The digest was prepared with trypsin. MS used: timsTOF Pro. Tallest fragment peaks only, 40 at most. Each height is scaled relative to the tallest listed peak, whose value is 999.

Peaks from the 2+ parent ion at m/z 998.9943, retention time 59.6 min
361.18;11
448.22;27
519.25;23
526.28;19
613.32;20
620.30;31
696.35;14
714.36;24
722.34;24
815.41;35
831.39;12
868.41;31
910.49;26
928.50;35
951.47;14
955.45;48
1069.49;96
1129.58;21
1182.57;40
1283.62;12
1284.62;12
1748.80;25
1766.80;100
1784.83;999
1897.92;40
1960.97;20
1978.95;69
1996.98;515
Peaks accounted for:
361.18 → y(3) +ADR
448.22 → y(4) +S
519.25 → y(5) +A
620.30 → y(6) +T
868.41 → y(8) +FT
955.45 → y(9) +S
1069.49 → y(10) +N
1182.57 → y(11) +L
1283.62 → y(12) +T
1784.83 → y(17)
1897.92 → y(18) +L
526.28 → b(5)
613.32 → b(6) +S
714.36 → b(7) +T
815.41 → b(8) +T
928.50 → b(9) +L
1129.58 → b(11) +NS
1766.80 → y(17)-H2O
696.35 → b(7)-H2O
910.49 → b(9)-H2O
1996.98 → prec
1284.62 → y(12) iso1
Assignment: VLPSESTTLNSFTTASADR
Match confidence: 0.99
Modifications: none | Elemental formula: C84H137N23O33 | Calculated monoisotopic mass: 1995.9749 Da | Mass error: -0.4 ppm | Share of listed intensity explained: 93% | Backbone bonds with an ion: 13 of 18 | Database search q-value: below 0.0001 | Observed mass: 1995.974 Da | Residues the ladder does not order: P3-E5, F12-T13, A17-R19